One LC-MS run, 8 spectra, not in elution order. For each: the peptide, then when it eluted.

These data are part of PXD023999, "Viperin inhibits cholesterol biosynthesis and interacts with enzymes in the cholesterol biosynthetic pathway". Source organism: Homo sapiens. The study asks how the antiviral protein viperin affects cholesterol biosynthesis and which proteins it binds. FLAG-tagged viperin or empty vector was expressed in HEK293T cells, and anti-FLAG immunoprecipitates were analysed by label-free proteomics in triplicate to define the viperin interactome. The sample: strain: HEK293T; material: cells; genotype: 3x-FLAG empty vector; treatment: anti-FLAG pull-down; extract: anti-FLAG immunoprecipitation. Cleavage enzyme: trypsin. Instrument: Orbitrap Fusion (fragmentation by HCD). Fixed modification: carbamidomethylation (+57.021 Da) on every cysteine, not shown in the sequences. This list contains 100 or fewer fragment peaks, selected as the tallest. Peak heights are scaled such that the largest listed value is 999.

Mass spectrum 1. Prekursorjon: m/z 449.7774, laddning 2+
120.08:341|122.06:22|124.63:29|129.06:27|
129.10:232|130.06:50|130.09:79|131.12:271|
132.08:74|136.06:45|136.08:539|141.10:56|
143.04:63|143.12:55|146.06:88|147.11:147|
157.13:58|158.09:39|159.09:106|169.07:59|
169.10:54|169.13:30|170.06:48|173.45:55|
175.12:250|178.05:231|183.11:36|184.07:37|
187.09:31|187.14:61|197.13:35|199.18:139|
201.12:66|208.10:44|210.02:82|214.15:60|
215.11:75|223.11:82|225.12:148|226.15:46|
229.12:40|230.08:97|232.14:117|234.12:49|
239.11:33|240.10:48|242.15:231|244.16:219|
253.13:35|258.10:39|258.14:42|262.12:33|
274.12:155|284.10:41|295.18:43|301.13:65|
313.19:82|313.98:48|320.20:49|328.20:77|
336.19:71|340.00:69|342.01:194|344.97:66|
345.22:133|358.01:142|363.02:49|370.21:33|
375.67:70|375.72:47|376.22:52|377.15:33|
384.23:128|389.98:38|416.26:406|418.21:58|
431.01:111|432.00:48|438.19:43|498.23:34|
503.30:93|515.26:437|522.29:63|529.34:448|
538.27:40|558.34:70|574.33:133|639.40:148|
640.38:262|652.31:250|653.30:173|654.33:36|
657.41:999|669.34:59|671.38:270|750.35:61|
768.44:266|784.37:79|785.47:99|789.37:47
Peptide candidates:
  LQQLALGR - almost certain, 99%
Peak assignments: y(1)-NH3 at 158.09; y(1) at 175.12; a(2) at 214.15; y(2)-NH3 at 215.11; b(2)-NH3 at 225.12; y(2) at 232.14; b(2) at 242.15; int(QLA) at 313.19; y(3)-NH3 at 328.20; y(3) at 345.22; b(3) at 370.21; y(4) at 416.26; y(5) at 529.34; y(6)-NH3 at 640.38; y(6) at 657.41; y(7)-NH3 at 768.44; y(7) at 785.47
tR = 66.6 min

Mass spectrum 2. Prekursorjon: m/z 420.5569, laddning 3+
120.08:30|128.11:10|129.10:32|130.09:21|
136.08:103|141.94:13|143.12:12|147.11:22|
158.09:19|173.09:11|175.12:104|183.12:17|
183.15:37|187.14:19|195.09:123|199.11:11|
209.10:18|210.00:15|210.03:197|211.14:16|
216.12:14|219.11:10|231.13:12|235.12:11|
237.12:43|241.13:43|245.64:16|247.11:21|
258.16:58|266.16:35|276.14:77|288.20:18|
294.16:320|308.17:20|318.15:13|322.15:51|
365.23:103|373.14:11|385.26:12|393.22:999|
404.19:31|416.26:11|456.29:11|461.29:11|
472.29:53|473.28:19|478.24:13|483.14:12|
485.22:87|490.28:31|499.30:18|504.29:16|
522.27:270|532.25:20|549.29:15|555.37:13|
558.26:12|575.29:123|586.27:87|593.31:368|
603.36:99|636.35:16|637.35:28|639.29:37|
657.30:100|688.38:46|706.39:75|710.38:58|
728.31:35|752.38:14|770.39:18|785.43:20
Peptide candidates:
  HGVVPLATYM[+15.9949]R - almost certain, 99%
Peak assignments: Y immonium at 136.08; y(1)-NH3 at 158.09; int(AT) at 173.09; y(1) at 175.12; int(PL-CO) at 183.15; b(2) at 195.09; int(PL) at 211.14; b(5)^2 at 245.64; y(2)-CH4SO at 258.16; a(3) at 266.16; b(3)-H2O at 276.14; b(3) at 294.16; y(2) at 322.15; a(4) at 365.23; b(4) at 393.22; y(3) at 485.22; b(5) at 490.28; y(4)-CH4SO at 522.27; y(4) at 586.27; y(5)-CH4SO at 593.31; b(6) at 603.36; y(5)-H2O at 639.29; y(5) at 657.30; y(6)-CH4SO at 706.39; y(6)-H2O at 752.38; y(6) at 770.39
Another precursor seems to contribute: GLHNVVYGIQR [z=3] - b(3) at 308.17; y(3) at 416.26; y(4) at 473.28; y(5) at 636.35
tR = 61.3 min

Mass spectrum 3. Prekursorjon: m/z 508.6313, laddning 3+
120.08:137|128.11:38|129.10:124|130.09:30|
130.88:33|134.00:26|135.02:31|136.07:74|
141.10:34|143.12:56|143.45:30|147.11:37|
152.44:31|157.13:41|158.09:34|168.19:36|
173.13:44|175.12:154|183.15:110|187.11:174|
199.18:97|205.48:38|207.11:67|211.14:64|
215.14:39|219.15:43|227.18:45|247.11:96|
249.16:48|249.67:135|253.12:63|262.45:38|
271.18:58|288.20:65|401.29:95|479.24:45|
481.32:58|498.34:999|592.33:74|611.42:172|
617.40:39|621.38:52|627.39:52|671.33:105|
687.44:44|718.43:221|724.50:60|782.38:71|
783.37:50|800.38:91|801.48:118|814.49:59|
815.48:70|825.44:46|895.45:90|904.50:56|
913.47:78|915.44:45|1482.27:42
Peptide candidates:
  ELKENGELLPILR - almost certain, 99%
Peak assignments: y(1)-NH3 at 158.09; y(1) at 175.12; int(LP-CO) at 183.15; int(LL-CO) at 199.18; int(LP) at 211.14; a(2) at 215.14; int(LL) at 227.18; y(4)^2 at 249.67; y(2)-NH3 at 271.18; y(2) at 288.20; y(3) at 401.29; y(4)-NH3 at 481.32; y(4) at 498.34; y(5) at 611.42; b(6) at 671.33; y(6) at 724.50; b(7)-H2O at 782.38; b(7)-NH3 at 783.37; b(7) at 800.38; b(8)-H2O at 895.45; b(8) at 913.47
tR = 102.0 min

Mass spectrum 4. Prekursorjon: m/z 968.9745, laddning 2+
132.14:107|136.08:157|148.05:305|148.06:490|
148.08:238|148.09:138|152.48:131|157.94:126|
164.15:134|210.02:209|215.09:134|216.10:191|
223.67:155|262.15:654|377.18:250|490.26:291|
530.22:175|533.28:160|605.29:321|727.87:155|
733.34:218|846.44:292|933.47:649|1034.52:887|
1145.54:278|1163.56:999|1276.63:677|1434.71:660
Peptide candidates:
  LSSSQGTIETSLQDIDSR - almost certain, 99%
Peak assignments: int(SQ) at 216.10; y(2) at 262.15; y(3) at 377.18; y(4) at 490.26; y(5) at 605.29; y(6) at 733.34; y(7) at 846.44; y(8) at 933.47; y(9) at 1034.52; y(10)-H2O at 1145.54; y(10) at 1163.56; y(11) at 1276.63; y(13) at 1434.71
tR = 99.7 min

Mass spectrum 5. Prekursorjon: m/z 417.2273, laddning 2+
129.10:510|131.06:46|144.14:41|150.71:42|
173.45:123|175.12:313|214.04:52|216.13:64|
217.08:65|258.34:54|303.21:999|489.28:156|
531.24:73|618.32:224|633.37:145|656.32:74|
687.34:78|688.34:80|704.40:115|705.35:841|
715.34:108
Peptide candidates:
  KSEADKR - almost certain, 99%
Peak assignments: y(1) at 175.12; b(2) at 216.13; y(2) at 303.21; y(4) at 489.28; b(5) at 531.24; y(5) at 618.32; y(6)-H2O at 687.34; y(6)-NH3 at 688.34; y(6) at 705.35
tR = 22.4 min

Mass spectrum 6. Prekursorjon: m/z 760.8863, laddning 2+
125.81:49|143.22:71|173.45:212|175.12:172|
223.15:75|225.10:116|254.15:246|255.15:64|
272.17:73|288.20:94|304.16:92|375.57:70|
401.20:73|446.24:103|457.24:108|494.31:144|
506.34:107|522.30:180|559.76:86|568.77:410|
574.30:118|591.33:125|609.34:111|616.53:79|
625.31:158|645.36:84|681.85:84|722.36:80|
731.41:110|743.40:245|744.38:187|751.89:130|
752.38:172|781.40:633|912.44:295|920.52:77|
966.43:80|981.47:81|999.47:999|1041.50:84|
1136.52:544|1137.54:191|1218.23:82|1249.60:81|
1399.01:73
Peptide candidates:
  ASLLHSMPTHSSPR - almost certain, 99%
Peak assignments: y(1) at 175.12; int(HS) at 225.10; b(3)-H2O at 254.15; y(2)-NH3 at 255.15; y(4) at 446.24; a(5) at 494.31; b(5) at 522.30; y(10)-H2O^2 at 559.76; y(10)^2 at 568.77; b(6)-H2O at 591.33; b(6) at 609.34; b(12)^2 at 625.31; y(12)^2 at 681.85; b(7)-H2O at 722.36; p-H2O^2 at 751.89; p-NH3^2 at 752.38; y(7) at 781.40; y(8) at 912.44; y(9) at 999.47; y(10) at 1136.52; b(12) at 1249.60
tR = 49.0 min

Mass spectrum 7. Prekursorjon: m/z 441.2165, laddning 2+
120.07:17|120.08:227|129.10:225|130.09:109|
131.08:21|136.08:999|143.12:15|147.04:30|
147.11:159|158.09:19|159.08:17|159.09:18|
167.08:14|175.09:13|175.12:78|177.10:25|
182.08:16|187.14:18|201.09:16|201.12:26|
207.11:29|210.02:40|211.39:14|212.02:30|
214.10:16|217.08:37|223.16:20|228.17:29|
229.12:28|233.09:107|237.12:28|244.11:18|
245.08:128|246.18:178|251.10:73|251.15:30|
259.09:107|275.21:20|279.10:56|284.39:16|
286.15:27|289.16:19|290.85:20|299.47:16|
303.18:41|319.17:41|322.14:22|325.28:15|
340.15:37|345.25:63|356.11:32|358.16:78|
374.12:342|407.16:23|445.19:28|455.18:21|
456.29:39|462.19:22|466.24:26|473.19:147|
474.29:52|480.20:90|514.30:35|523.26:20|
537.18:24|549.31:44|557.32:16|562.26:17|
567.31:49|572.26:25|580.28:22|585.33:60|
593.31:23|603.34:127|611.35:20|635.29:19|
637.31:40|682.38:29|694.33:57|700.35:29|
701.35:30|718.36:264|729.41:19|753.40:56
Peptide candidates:
  YDEEVVK - almost certain, 99%
Peak assignments: y(1)-H2O at 129.10; y(1)-NH3 at 130.09; Y immonium at 136.08; y(1) at 147.11; int(EV-CO) at 201.12; int(DE-CO) at 217.08; y(2)-H2O at 228.17; int(EV) at 229.12; int(DE) at 245.08; y(2) at 246.18; a(2) at 251.10; int(EE) at 259.09; b(2) at 279.10; int(EEV-H2O) at 340.15; y(3) at 345.25; int(DEE-H2O) at 356.11; int(EEV) at 358.16; int(DEE) at 374.12; y(4)-H2O at 456.29; int(DEEV) at 473.19; y(4) at 474.29; b(4) at 537.18; y(5)-H2O at 585.33; y(5) at 603.34; y(6)-H2O at 700.35; y(6) at 718.36
Another precursor seems to contribute: HGGGGGGFGGGGFGSR [z=3] - y(1) at 175.12; y(3) at 319.17; y(4) at 466.24; b(7) at 480.20; y(5) at 523.26; y(6) at 580.28; y(7) at 637.31; y(8) at 694.33
tR = 47.5 min

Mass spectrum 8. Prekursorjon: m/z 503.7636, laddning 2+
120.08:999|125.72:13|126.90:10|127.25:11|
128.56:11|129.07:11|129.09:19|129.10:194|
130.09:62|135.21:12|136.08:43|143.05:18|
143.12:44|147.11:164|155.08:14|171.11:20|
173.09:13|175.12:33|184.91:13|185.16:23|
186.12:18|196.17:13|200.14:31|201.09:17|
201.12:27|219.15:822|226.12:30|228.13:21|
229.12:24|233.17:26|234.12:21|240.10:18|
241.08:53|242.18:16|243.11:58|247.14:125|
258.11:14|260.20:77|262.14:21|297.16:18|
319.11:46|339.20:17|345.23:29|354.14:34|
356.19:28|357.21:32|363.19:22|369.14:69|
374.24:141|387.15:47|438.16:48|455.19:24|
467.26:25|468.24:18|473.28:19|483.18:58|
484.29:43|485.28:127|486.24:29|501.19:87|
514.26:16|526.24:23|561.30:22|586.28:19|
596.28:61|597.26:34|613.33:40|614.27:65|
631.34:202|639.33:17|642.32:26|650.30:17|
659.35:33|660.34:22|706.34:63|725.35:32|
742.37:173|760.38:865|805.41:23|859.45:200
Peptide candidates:
  FVEEQNLK - almost certain, 99%
Peak assignments: F immonium at 120.08; y(1)-H2O at 129.10; y(1)-NH3 at 130.09; y(1) at 147.11; int(NL-CO) at 200.14; int(VE-CO) at 201.12; a(2) at 219.15; int(NL) at 228.13; int(VE) at 229.12; int(EQ-H2O) at 240.10; int(QN) at 243.11; b(2) at 247.14; int(EQ) at 258.11; y(2) at 260.20; int(QNL) at 356.19; y(3)-NH3 at 357.21; int(EEQ-H2O) at 369.14; y(3) at 374.24; int(EEQ) at 387.15; y(4)-H2O at 484.29; y(4)-NH3 at 485.28; int(EEQN) at 501.19; y(5)-H2O at 613.33; y(5) at 631.34; y(6)-H2O at 742.37; y(6) at 760.38; y(7) at 859.45
tR = 52.9 min